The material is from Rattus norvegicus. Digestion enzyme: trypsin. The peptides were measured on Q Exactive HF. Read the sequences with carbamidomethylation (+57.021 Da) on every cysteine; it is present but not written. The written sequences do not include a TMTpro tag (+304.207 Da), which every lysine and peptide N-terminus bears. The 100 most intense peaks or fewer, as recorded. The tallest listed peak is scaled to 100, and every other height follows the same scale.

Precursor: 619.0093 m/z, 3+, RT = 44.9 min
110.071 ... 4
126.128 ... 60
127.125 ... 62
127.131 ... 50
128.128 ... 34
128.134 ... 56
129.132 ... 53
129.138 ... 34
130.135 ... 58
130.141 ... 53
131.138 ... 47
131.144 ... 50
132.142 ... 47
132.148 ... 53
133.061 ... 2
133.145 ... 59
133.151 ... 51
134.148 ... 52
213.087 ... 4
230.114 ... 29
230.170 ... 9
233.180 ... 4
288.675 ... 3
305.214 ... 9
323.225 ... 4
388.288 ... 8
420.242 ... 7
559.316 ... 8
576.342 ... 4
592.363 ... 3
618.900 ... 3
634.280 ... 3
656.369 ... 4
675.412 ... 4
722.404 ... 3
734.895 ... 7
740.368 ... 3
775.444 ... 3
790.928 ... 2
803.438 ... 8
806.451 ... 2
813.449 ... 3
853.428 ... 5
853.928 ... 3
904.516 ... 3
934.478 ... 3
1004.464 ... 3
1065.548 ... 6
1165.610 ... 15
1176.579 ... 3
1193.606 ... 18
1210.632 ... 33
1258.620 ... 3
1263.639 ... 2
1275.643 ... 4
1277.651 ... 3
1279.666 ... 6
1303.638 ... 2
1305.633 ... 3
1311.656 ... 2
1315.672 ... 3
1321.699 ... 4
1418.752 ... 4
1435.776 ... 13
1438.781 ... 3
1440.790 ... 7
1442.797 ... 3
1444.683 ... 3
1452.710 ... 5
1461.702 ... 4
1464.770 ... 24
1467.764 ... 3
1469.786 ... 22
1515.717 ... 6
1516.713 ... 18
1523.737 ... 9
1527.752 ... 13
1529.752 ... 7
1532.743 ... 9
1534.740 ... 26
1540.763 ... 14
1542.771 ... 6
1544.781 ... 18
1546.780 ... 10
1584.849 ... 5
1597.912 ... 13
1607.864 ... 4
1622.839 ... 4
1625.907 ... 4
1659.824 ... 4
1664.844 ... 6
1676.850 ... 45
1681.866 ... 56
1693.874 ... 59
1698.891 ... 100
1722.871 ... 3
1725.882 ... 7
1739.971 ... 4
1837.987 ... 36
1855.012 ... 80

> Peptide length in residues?
A total of 11 residues.

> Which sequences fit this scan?
DRPFMGGQKPN, 99%

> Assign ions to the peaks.
230.114 -> y_2; 904.516 -> y_6; 1435.776 -> y_10; 420.242 -> b_1; 576.342 -> b_2; 288.675 -> b_2²⁺; 1065.548 -> b_7; 1193.606 -> b_8; 1625.907 -> b_9; 213.087 -> y_2-NH3; 1165.610 -> y_8-NH3; 1418.752 -> y_10-NH3; 559.316 -> b_2-NH3; 656.369 -> b_3-NH3; 803.438 -> b_4-NH3; 934.478 -> b_5-NH3; 1176.579 -> b_8-NH3; 1597.912 -> a_9; 1855.012 -> precursor; 305.214 -> cleaved tag; 126.128 -> reporter; 127.125 -> reporter; 127.131 -> reporter; 128.128 -> reporter; 128.134 -> reporter; 129.132 -> reporter; 129.138 -> reporter; 130.135 -> reporter; 130.141 -> reporter; 131.138 -> reporter; 131.144 -> reporter; 132.142 -> reporter; 132.148 -> reporter; 133.145 -> reporter; 133.151 -> reporter; 134.148 -> reporter

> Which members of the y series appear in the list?
y2, y6 and y10.

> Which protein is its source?
Prostaglandin E synthase 2 (Ptges2, D4AE56), residues 320 to 330 (shared; other genes: 1).